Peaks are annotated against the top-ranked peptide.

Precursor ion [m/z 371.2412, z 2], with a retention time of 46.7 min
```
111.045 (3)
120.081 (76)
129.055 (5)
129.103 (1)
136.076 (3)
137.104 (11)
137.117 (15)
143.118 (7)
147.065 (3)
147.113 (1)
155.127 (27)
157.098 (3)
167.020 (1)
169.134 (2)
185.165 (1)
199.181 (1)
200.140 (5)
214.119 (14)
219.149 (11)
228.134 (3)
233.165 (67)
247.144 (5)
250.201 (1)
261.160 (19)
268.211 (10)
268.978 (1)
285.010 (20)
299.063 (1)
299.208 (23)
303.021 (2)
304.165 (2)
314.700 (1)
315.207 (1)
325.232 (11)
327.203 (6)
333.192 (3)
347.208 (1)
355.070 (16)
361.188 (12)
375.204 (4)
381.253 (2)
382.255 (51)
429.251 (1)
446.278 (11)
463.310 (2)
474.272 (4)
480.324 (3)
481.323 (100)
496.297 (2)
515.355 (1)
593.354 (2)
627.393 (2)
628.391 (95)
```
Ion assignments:
y1 +K(+8)	155.127
y2 +I	268.211
y3 +G	325.232
y4 +G	382.255
y5 +V	481.323
y6 +F	628.391
y6^2	314.700
b2 +LF	261.160
b5 +VGG	474.272
y1-H2O	137.117
y2-H2O	250.201
a2	233.165
a5	446.278
internal VG-CO	129.103
internal VG	157.098
internal VGG	214.119
internal FV-CO	219.149
internal GGI	228.134
internal FV	247.144
internal FVG	304.165
internal VGGI	327.203
internal FVGG	361.188
immonium F	120.081
Best candidate: LFVGGIK(+8) - 50%; IFVGGIK(+8) - 30%; LFVGGLK(+8) - 20%
Leucine and isoleucine cannot be told apart here.
Neutral mass: 740.468 Da

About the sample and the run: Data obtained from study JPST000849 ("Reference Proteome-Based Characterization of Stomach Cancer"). The origin of the sample is Homo sapiens. Experimental condition: strain: MKN-45; material: cells; health: stomach cancer; fraction: fraction 7. The sample was digested using trypsin. Fragmentation by HCD; spectra measured on Q Exactive.